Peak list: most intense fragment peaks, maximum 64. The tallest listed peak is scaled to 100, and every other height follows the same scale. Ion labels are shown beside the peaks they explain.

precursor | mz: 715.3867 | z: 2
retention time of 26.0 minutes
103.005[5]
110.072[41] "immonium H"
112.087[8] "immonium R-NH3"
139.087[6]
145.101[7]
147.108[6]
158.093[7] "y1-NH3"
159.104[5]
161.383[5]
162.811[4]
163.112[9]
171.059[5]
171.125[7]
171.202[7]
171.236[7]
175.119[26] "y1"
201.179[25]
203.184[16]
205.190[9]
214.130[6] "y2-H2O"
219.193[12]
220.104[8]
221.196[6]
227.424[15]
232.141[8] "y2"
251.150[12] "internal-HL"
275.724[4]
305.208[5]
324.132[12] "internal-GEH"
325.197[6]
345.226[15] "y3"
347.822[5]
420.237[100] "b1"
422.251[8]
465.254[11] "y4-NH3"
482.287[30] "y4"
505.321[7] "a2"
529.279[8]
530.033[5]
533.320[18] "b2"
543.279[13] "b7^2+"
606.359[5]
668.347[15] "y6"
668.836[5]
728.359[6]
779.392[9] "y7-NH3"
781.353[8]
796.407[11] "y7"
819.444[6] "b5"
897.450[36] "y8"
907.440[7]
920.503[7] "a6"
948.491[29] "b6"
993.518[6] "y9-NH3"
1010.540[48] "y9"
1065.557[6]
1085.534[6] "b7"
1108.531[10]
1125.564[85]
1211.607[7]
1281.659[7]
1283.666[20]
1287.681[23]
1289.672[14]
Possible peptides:
1. (+304.21)-DITQGEHLGR [confident, 99%]
Molecular formula: C53[13C]7H100N19[15N]O20
Calculated monoisotopic mass: 1428.7628 Da
Cleavages seen: 9 of 9
Source protein: Tyrosine-protein kinase (JAK1, A0A8C2QT82)
Order not fixed by the main ion series: none

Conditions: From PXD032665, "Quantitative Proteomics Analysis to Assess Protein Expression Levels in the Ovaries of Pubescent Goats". Biological source: Capra hircus. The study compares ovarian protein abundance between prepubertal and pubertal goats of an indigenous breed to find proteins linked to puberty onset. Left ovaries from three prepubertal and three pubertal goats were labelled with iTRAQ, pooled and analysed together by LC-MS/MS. Experimental condition: strain: Anhui white goat; material: ovary; itraq mix: prepubertal and pubertal ovaries. Protease used: trypsin. Spectra from Q Exactive HF.